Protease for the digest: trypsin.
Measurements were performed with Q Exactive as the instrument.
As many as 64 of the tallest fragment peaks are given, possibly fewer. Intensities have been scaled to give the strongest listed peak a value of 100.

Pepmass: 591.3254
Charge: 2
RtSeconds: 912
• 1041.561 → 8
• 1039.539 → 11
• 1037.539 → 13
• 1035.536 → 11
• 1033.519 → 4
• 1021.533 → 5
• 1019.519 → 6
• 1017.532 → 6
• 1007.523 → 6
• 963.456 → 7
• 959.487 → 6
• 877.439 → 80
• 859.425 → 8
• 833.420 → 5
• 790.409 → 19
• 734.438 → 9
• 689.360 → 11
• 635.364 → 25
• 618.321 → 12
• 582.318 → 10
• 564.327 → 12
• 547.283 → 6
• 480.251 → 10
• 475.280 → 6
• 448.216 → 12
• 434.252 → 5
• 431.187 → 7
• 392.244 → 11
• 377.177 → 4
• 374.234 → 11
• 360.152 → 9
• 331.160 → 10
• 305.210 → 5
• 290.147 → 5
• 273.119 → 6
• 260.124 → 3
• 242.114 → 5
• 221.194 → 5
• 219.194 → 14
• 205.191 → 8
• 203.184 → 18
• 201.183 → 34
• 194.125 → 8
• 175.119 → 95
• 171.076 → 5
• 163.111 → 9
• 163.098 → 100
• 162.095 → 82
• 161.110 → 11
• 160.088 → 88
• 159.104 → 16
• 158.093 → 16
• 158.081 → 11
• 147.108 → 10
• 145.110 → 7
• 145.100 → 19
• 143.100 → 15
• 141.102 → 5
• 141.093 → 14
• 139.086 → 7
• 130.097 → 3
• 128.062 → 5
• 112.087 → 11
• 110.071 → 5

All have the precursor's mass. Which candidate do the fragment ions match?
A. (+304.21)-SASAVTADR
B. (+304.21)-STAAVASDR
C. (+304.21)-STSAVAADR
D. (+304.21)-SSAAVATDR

The answer is B.

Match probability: 0.99
Peak identities:
175.119 → y(1)
635.364 → b(4)
790.409 → y(8)
158.093 → y(1)-NH3
618.321 → y(6)
564.327 → b(3)
448.216 → y(4)
392.244 → b(1)
689.360 → y(7)
112.087 → immonium R-NH3
582.318 → p-H2O^2
360.152 → y(3)-NH3
734.438 → b(5)
431.187 → y(4)-NH3
273.119 → y(2)-NH3
475.280 → b(2)-H2O
1007.523 → b(8)
547.283 → y(5)
290.147 → y(2)
377.177 → y(3)